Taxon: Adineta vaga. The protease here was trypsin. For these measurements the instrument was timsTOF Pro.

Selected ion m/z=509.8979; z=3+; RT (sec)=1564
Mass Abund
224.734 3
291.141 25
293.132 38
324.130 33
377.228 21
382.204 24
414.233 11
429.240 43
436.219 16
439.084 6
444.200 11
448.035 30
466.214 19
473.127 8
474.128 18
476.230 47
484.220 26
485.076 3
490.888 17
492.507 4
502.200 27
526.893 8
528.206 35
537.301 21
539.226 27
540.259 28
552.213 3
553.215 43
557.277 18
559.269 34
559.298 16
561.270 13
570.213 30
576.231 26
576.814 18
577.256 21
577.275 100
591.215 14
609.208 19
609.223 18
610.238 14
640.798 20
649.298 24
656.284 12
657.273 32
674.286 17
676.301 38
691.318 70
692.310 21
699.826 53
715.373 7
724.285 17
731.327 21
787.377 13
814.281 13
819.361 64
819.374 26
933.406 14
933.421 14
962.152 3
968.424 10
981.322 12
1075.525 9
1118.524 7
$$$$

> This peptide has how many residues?
The peptide has 13 residues.

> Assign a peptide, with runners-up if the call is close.
ETSDHGPINTWDR
Conf.: very high

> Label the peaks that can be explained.
- 577.275: y(4)
- 691.318: y(5)
- 819.361: b(8)-18
- 699.826: y(12)(2+)
- 476.230: y(3)
- 559.269: y(4)-18
- 570.213: b(5)
- 649.298: y(11)(2+)
- 640.798: y(11)-17(2+)
- 609.223: b(6)-18
- 674.286: y(5)-17
- 724.285: b(7)
- 933.406: b(9)-18
- 787.377: y(6)-17
- 552.213: b(5)-18

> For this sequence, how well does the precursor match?
-2.0 ppm, based on a calculated m/z of 509.8989.

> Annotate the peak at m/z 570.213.
m/z 570.213 represents b(5), namely the first 5 residues (ETSDH), charge 1+.

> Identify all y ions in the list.
y3, y4, y5, y11 and y12.